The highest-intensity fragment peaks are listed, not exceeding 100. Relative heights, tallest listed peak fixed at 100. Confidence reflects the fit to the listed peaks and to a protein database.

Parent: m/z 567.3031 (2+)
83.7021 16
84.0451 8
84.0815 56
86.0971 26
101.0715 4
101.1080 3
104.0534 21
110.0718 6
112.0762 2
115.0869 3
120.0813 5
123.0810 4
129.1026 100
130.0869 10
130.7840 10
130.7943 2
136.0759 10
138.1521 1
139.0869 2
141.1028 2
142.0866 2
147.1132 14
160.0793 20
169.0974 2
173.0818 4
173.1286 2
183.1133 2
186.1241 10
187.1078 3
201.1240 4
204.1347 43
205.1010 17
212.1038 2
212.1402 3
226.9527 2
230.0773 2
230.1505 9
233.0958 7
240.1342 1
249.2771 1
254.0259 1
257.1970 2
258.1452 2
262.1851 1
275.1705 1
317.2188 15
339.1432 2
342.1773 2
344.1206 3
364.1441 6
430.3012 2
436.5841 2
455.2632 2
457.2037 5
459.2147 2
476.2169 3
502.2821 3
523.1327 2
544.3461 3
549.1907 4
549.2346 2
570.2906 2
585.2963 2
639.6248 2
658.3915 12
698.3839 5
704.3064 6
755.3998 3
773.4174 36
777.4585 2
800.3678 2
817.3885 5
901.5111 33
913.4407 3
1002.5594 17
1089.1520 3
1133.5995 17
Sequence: MTKDNNLLGK
P(correct): 0.99
Chemical formula: C47H84N14O16S; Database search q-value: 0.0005
Interpreted peaks: 147.1132 (y1), 204.1347 (y2), 317.2188 (y3), 430.3012 (y4), 544.3461 (y5), 658.3915 (y6), 773.4174 (y7), 901.5111 (y8), 1002.5594 (y9), 233.0958 (b2), 476.2169 (b4), 704.3064 (b6), 817.3885 (b7), 129.1026 (y1-H2O), 130.0869 (y1-NH3), 186.1241 (y2-H2O), 187.1078 (y2-NH3), 755.3998 (y7-H2O), 800.3678 (b7-NH3), 913.4407 (b8-NH3), 205.1010 (a2), 1133.5995 (p), 212.1402 (TK-H2O internal), 230.0773 (DN internal), 230.1505 (TK internal), 342.1773 (NNL internal), 344.1206 (DNN internal), 455.2632 (NNLL internal), 457.2037 (DNNL internal), 84.0815 (Imm-K-NH3), 86.0971 (Imm-L/I), 101.1080 (Imm-K), 104.0534 (Imm-M)

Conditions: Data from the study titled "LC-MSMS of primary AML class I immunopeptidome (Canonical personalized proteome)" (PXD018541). This one is from Homo sapiens. The sample: material: leukemic blasts; clinical group: acute myeloid leukemia; extract: MHC class I peptides. Digestion: none; peptides measured without protease treatment. Analysis was carried out on Q Exactive HF.